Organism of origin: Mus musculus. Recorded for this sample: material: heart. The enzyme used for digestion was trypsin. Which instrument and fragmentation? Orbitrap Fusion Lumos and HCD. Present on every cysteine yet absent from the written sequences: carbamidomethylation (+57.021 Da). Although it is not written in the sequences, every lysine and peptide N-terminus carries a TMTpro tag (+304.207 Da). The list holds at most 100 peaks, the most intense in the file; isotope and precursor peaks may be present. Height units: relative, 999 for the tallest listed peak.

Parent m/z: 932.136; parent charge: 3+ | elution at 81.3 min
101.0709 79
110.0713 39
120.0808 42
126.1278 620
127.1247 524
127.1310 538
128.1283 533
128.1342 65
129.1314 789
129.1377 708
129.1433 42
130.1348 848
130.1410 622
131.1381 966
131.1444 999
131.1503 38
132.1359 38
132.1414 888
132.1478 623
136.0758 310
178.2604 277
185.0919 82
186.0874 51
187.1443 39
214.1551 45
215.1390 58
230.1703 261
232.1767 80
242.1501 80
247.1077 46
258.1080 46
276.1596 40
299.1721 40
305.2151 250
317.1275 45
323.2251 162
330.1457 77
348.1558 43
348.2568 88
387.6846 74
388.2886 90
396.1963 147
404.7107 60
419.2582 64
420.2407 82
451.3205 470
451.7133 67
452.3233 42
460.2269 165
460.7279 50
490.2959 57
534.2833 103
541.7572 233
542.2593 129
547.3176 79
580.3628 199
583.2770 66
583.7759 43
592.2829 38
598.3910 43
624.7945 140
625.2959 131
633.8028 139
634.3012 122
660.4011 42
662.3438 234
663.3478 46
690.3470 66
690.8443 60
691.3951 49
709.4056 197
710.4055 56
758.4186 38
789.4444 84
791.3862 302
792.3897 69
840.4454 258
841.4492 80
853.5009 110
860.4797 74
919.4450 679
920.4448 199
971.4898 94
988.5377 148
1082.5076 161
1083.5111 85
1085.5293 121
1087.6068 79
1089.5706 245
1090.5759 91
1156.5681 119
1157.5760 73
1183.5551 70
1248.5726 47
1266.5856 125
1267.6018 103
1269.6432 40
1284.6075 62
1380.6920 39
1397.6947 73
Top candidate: DNQEQYTTIQIANMMEEK (prob. 99%)
Matched intensity: 77%
Neutral mass: 2793.386 Da
Stretches of unproven order: none
Peak annotations:
y1	451.3205
y2	580.3628
y3	709.4056
y4	840.4454
y5	971.4898
y6	1085.5293
y7	1156.5681
y8	1269.6432
y17^3	792.3897
b1	420.2407
b2	534.2833
b3	662.3438
b4	791.3862
b5	919.4450
b6	1082.5076
b7	1183.5551
b8	1284.6075
b9	1397.6947
y3-H2O	691.3951
y9-NH3	1380.6920
y9-H2O^2	690.3470
b8-H2O	1266.5856
int(AN)	186.0874
int(TI-CO)	187.1443
int(IQ-CO)	214.1551
int(TI)	215.1390
int(IQ)	242.1501
int(QE)	258.1080
int(IAN)	299.1721
int(ANM)	317.1275
immonium Q	101.0709
immonium Y	136.0758
tag ion	305.2151
tag reporter	126.1278
tag reporter	127.1247
tag reporter	127.1310
tag reporter	128.1283
tag reporter	128.1342
tag reporter	129.1314
tag reporter	129.1377
tag reporter	129.1433
tag reporter	130.1348
tag reporter	130.1410
tag reporter	131.1381
tag reporter	131.1444
tag reporter	131.1503
tag reporter	132.1359
tag reporter	132.1414
tag reporter	132.1478
y1 M+1	452.3233
b3 M+1	663.3478
y9-H2O^2 M+1	690.8443
y3 M+1	710.4055
y4 M+1	841.4492
b5 M+1	920.4448
b6 M+1	1083.5111
y7 M+1	1157.5760
Probably mixed in: NAGIEAQVWKPSFCFK (3+), giving b2 490.2959, b3 547.3176, y2 598.3910, b4 660.4011, y3 758.4186, b5 789.4444, b6 860.4797, b7 988.5377, b8 1087.6068, y6 1089.5706